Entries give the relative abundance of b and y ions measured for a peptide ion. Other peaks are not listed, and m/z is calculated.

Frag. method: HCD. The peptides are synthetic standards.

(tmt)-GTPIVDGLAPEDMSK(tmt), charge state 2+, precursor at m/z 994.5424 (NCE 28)
287.1917 18 b1
376.2757 81 y1
388.2393 68 b2
463.3078 20 y2
594.3483 54 y3
598.3762 33 b4
697.4446 21 b5
709.3752 16 y4
800.9263 4 y13++
812.4716 74 b6
838.4178 3 y5
869.4930 19 b7
935.4705 100 y6
982.5771 31 b8
1006.5077 34 y7
1053.6141 44 b9
1119.5917 5 y8
1176.6132 67 y9
1279.7096 3 b11
1291.6401 22 y10
1390.7085 15 y11
1394.7365 16 b12
1600.8453 18 y13

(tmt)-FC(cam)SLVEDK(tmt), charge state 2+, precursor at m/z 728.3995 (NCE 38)
376.2757 100 y1
377.2386 34 b1
491.3027 24 y2
537.2693 20 b2
620.3453 25 y3
624.3013 25 b3
737.3854 32 b4
832.4977 6 y5
836.4538 19 b5
919.5298 8 y6
965.4964 9 b6
1079.5604 11 y7
1080.5233 21 b7

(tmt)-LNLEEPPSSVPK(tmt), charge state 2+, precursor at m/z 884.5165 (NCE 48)
343.2543 60 b1
376.2757 30 y1
457.2972 94 b2
473.3285 100 y2
570.3813 28 b3
572.3969 4 y3
659.4290 2 y4
699.4238 34 b4
746.4610 2 y5
828.4664 14 b5
843.5137 2 y6
925.5192 1 b6
940.5665 2 y7

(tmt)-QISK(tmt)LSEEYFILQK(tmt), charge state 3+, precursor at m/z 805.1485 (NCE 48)
120.0811 25 imm. F
358.2288 100 b1
376.2757 62 y1
458.3050 17 b4++
471.3128 35 b2
504.3343 37 y2
514.8470 11 b5++
558.3631 33 b6++
617.4184 27 y3
622.8843 33 b7++
687.4056 48 b8++
730.5024 12 y4
768.9373 9 b9++
842.4716 2 b10++
877.5709 4 y5
915.6028 6 b4
1028.6869 3 b5
1373.8041 3 b8

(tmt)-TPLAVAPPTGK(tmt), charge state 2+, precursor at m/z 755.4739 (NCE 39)
331.2179 47 b1
364.7289 7 y5++
376.2757 7 y1
433.2972 12 y2
534.3448 7 y3
541.3547 16 b3
612.3918 34 b4
631.3976 27 y4
711.4603 24 b5
728.4504 100 y5
782.4974 15 b6
799.4875 20 y6
898.5559 4 y7
969.5930 3 y8
1179.7299 4 y10

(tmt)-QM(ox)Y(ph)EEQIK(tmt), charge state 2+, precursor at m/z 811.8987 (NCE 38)
358.2288 68 b1
376.2757 100 y1
489.3598 31 y2
505.2642 7 b2
617.4184 22 y3
746.4610 17 y4
748.2938 2 b3
875.5035 9 y5
877.3364 3 b4
1006.3790 4 b5
1118.5332 6 y6
1134.4376 5 b6
1247.5217 4 b7
1265.5686 3 y7

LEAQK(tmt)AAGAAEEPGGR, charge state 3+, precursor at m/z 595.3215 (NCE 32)
175.1190 4 y1
193.6110 2 y4++
243.1339 36 b2
289.1619 2 y3
314.1711 8 b3
386.2146 36 y4
400.2474 9 b5++
435.7660 8 b6++
442.2296 2 b4
471.2845 3 b7++
499.7953 3 b8++
515.2573 15 y5
535.3138 3 b9++
644.2998 18 y6
671.8674 29 y12++
715.3369 31 y7
735.8967 15 y13++
771.4153 45 y14++
786.3741 17 y8
799.4875 2 b5
835.9366 9 y15++
843.3955 100 y9
870.5247 3 b6
914.4326 39 y10
941.5618 1 b7
985.4697 28 y11

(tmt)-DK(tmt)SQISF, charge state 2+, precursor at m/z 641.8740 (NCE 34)
166.0863 4 y1
253.1183 7 y2
345.1971 16 b1
459.2765 100 b4++
515.8185 53 b5++
559.3345 33 b6++
917.5457 3 b4
938.5508 4 y6

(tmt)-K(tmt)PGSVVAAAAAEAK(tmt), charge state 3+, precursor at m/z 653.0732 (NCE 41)
294.2177 10 b1++
371.2548 5 b3++
376.2757 33 y1
414.7708 61 b4++
447.3128 47 y2
464.3050 81 b5++
513.8392 89 b6++
549.3578 100 b7++
576.3555 29 y3
584.8763 55 b8++
587.4281 35 b1
620.3949 20 b9++
647.3926 34 y4
655.9135 6 b10++
691.4320 2 b11++
718.4297 26 y5
741.5023 2 b3
789.4668 18 y6
828.5344 10 b4
860.5039 13 y7
927.6028 11 b5
931.5410 12 y8
1026.6711 6 b6
1030.6094 3 y9
1097.7083 4 b7
1168.7454 2 b8
1239.7825 2 b9
1370.7841 3 y13

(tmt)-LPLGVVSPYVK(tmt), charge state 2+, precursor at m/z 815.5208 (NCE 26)
343.2543 100 b1
376.2757 15 y1
440.3070 2 b2
475.3441 4 y2
610.4125 5 b4
644.3973 37 y10++
709.4810 14 b5
735.4603 24 y4
808.5494 15 b6
822.4922 23 y5
895.5814 13 b7
921.5607 18 y6
1020.6291 4 y7
1077.6505 8 y8
1155.6975 3 b9
1190.7346 2 y9
1254.7659 6 b10
1287.7874 74 y10